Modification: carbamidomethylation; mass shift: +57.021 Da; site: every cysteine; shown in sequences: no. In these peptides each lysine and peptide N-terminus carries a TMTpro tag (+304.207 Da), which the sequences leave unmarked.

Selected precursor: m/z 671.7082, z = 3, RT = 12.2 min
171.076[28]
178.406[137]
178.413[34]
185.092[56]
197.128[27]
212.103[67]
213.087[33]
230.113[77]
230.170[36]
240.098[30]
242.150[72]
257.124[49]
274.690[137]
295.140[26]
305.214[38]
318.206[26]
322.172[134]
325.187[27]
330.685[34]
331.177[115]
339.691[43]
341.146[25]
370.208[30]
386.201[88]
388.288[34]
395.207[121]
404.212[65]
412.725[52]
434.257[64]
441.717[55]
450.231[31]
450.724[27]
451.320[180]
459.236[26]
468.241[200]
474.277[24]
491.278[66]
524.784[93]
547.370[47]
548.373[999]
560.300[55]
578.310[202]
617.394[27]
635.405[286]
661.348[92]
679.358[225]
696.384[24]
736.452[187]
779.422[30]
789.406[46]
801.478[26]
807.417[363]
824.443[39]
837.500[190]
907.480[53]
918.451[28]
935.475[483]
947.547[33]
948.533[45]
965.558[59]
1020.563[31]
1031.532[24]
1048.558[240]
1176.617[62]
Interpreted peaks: {"451.32": "y1", "548.37": "y2", "274.69": "y2^2", "635.41": "y3", "318.21": "y3^2", "736.45": "y4", "837.50": "y5", "965.56": "y6", "434.26": "b1", "491.28": "b2", "578.31": "b3", "679.36": "b4", "807.42": "b5", "935.48": "b6", "1048.56": "b7", "1176.62": "b8", "617.39": "y3-H2O", "947.55": "y6-H2O", "948.53": "y6-NH3", "474.28": "y6-H2O^2", "560.30": "b3-H2O", "661.35": "b4-H2O", "789.41": "b5-H2O", "918.45": "b6-NH3", "1031.53": "b7-NH3", "779.42": "a5", "907.48": "a6", "1020.56": "a7", "185.09": "int(SP)", "212.10": "int(TQ-H2O)", "230.11": "int(TQ)", "242.15": "int(QL)", "257.12": "int(QQ)", "370.21": "int(QQL)", "305.21": "tag ion"}
Call: EGSTQQLQTTSPK
Chance of being right: 0.99
PTMs: only the fixed ones; Formula: C73[13C]14H147N19[15N]4O30; Precursor error: -0.4 ppm; Matched intensity: 74%; Species: Homo sapiens; Observed mass: 2012.103 Da; Stretches of unproven order: none

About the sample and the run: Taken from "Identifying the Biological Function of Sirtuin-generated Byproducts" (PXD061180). The origin of the sample is Homo sapiens. Proteins were subjected to digestion with trypsin. Precursors were fragmented using HCD; instrument: Orbitrap Fusion Lumos.